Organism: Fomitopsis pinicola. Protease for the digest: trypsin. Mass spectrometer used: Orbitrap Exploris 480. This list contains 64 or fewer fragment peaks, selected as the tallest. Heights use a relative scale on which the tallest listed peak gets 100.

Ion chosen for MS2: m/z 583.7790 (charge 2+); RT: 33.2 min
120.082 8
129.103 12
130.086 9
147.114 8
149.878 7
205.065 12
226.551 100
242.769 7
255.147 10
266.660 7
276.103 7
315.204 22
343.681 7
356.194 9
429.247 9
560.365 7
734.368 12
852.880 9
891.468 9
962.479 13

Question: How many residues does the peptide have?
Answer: Its length is 11 residues.

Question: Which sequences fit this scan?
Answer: M(+15.99)GATDFVNPAK
P(correct): 0.99
Lower-ranked matches: none

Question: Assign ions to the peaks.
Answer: 147.114 -> y1, 315.204 -> y3, 429.247 -> y4, 891.468 -> y8, 205.065 -> b2, 276.103 -> b3, 129.103 -> y1-H2O, 130.086 -> y1-NH3, 120.082 -> F immonium